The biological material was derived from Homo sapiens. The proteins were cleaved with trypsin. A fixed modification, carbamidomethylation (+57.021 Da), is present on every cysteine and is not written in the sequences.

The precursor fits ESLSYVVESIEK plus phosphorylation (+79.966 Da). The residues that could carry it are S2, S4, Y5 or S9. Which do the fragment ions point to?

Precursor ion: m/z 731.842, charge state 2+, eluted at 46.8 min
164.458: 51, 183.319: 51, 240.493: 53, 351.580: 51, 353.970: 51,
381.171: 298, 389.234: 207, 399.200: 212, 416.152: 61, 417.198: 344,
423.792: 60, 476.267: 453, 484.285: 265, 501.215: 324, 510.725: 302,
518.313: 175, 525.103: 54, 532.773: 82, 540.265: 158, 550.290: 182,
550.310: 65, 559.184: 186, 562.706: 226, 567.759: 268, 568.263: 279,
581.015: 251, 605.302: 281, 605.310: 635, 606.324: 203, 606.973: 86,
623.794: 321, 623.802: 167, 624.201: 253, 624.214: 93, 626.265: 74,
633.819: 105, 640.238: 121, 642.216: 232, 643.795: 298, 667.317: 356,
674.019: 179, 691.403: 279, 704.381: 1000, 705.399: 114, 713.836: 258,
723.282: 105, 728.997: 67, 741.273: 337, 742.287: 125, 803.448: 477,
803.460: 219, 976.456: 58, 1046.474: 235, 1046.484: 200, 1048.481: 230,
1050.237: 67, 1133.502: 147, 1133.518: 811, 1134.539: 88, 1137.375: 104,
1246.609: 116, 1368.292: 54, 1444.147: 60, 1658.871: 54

Fits Y5, not S4: b4 at 417.198 and y8 at 1046.484. Modification at Y5 explains b4 at 417.198, y8 at 1046.484 and y9 at 1133.518; modification at S2 does not. ion(s): y5 at 605.310, y6 at 704.381 and y7 at 803.448 | fits: Y5 | does not fit: S9. The modification is on Y5: ESLSY[Phospho]VVESIEK.

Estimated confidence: high
Fragment annotation: 389.23 = y3; 417.20 = b4; 476.27 = y4; 605.31 = y5; 623.80 = y10(2+); 642.22 = b5-H2O; 667.32 = y11(2+); 704.38 = y6; 741.27 = b6-H2O; 803.45 = y7; 1046.48 = y8; 1133.52 = y9; 1246.61 = y10